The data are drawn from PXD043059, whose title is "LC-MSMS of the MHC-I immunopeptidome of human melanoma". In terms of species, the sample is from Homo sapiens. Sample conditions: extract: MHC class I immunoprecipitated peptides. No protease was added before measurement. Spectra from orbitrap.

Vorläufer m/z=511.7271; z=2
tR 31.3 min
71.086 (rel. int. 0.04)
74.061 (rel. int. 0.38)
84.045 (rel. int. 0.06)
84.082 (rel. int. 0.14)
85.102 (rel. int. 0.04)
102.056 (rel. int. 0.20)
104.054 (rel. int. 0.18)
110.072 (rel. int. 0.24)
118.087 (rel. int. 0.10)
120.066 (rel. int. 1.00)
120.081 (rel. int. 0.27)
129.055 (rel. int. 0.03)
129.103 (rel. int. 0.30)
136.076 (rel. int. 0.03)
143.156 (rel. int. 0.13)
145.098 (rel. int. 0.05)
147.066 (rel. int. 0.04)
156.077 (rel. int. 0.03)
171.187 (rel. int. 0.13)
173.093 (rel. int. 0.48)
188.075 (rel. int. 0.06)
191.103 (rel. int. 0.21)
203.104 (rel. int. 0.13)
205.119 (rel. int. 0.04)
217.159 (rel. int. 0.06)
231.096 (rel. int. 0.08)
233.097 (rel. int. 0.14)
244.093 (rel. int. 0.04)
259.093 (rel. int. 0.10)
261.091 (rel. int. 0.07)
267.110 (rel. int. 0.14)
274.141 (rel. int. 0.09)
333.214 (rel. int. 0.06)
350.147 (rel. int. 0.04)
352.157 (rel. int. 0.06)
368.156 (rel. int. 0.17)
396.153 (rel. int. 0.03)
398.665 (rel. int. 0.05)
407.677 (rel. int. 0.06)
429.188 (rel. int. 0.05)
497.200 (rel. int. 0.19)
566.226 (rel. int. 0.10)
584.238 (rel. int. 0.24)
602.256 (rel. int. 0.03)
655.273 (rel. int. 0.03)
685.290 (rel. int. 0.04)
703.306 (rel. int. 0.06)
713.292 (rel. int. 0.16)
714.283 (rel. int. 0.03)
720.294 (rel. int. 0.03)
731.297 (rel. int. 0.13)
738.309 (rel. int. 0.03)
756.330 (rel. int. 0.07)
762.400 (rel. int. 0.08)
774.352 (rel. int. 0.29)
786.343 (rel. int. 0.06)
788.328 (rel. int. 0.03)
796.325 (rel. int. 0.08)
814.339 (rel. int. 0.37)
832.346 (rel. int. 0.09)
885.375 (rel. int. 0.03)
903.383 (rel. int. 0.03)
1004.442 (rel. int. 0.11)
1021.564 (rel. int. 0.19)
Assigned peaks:
74.061 → a1
84.045 → immonium E-H2O
102.056 → y1-H2O
110.072 → immonium H
120.066 → y1
120.081 → immonium F
173.093 → y2-H2O
191.103 → y2
203.104 → a2
231.096 → b2
267.110 → EH internal
274.141 → y3-H2O
350.147 → b3-H2O
368.156 → b3
396.153 → EHE internal
407.677 → b7-H2O++
497.200 → b4
566.226 → b5-H2O
584.238 → b5
703.306 → a6
713.292 → b6-H2O
731.297 → b6
774.352 → y7-H2O
814.339 → b7-H2O
832.346 → b7
885.375 → b8-H2O
903.383 → b8
Hits:
  TEHESFTAT	99%
Matched intensity: 65%